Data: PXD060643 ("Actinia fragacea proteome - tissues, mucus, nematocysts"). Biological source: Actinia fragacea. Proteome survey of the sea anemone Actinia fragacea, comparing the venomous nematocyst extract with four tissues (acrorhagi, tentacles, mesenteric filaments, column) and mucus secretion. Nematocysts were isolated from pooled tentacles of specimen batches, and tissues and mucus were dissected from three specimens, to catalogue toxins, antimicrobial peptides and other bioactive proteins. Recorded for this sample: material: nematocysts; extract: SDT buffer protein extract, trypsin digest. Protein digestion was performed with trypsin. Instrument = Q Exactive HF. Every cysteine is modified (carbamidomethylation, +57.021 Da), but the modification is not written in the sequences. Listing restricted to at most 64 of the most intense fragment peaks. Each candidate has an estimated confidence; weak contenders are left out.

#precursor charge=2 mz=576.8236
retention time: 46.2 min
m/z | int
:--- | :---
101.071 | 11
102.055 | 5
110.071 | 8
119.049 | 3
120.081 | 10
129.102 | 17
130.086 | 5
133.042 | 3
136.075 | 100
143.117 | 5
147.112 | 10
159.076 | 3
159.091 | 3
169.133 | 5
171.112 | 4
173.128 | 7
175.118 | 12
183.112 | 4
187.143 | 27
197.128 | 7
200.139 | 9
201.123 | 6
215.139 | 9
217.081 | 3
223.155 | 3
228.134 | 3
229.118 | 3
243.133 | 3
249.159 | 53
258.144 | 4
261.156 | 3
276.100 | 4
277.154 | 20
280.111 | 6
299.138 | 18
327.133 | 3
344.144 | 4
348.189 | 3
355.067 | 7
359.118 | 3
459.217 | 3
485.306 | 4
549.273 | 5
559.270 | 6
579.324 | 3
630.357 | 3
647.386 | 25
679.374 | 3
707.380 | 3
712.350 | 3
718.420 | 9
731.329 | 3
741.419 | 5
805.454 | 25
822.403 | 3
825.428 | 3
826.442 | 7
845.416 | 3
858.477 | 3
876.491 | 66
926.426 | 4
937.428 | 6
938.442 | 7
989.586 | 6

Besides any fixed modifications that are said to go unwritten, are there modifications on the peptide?
No reportable modification.

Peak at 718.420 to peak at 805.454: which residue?
A residue mass of 87.032, that of serine (S), matches the observed gap of 87.034.

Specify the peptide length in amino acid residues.
It has 10 residues.

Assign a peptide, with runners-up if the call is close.
YLASAPVLYR [confident, 99%]

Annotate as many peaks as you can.
136.08 Y immonium
159.08 int. AS
169.13 int. PV-CO
175.12 y_1
197.13 int. PV
249.16 a_2
277.15 b_2
348.19 b_3
630.36 y_5-NH3
647.39 y_5
718.42 y_6
805.45 y_7
858.48 y_8-H2O
876.49 y_8